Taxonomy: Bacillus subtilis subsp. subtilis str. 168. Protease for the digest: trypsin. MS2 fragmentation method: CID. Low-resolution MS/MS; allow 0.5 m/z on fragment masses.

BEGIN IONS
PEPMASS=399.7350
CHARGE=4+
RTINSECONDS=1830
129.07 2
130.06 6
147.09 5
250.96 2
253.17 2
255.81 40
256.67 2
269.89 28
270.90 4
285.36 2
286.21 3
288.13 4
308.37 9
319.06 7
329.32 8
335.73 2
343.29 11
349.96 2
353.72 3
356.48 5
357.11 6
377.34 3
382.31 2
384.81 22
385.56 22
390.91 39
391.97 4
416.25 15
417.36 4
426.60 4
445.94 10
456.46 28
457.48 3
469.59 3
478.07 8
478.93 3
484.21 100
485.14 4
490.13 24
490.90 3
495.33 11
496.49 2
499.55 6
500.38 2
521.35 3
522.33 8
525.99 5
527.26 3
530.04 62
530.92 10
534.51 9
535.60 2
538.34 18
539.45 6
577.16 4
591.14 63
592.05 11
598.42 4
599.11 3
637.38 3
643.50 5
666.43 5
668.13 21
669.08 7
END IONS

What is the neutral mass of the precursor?
M = (m/z − 1.00728) × 4 = 1594.911 Da.

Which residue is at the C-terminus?
Lysine [K].

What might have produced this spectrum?
IRMHFIRILPGDK
Confidence: 99%

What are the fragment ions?
484.21 b12^3, 591.14 b9^2, 530.04 y9^2, 390.91 b6-18^2 or y7-18^2, 456.46 y8^2, 668.13 b11^2, 538.34 b4, 416.25 y4, 343.29 b5^2, 445.94 b11^3, 534.51 b8^2, 539.45 b4 M+1, 147.09 y1, 417.36 y4 M+1

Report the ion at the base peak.
Ion: b12^3. m/z: 484.21. Corresponds to the first 12 residues (IRMHFIRILPGD), charge 3+.

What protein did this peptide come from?
Translation initiation factor IF-1 (infA, P20458), residues 40 to 52.

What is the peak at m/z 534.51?
The peak at m/z 534.51 is b8^2: the first 8 residues (IRMHFIRI), charge 2+.

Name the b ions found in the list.
b4, b5, b8, b9, b11 and b12.